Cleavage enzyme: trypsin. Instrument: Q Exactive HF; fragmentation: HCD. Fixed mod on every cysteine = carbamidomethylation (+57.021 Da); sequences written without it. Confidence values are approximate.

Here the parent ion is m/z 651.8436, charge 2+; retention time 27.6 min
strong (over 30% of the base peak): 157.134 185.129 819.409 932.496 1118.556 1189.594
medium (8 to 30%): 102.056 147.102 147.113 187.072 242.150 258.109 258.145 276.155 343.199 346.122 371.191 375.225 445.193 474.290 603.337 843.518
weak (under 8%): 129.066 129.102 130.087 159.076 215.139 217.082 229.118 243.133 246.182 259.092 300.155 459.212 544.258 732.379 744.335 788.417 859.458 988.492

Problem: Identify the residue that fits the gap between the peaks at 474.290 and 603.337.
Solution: The residue mass of glutamate (E) is 129.043, which matches the gap of 129.047.

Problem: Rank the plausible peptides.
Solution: IAGEISEEVVEK
Confidence in the match: near certain, 99%

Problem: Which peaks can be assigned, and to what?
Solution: 147.113 (y1); 276.155 (y2); 375.225 (y3); 474.290 (y4); 603.337 (y5); 732.379 (y6); 819.409 (y7); 932.496 (y8); 1118.556 (y10); 1189.594 (y11); 185.129 (b2); 242.150 (b3); 371.191 (b4); 129.102 (y1-H2O); 130.087 (y1-NH3); 258.145 (y2-H2O); 157.134 (a2); 343.199 (a4); 129.066 (internal AG); 159.076 (internal GE-CO); 187.072 (internal GE); 215.139 (internal EI-CO); 217.082 (internal SE); 229.118 (internal EV); 243.133 (internal EI); 258.109 (internal AGE); 259.092 (internal EE); 300.155 (internal GEI); 346.122 (internal SEE); 445.193 (internal SEEV); 459.212 (internal EISE); 102.056 (imm. E)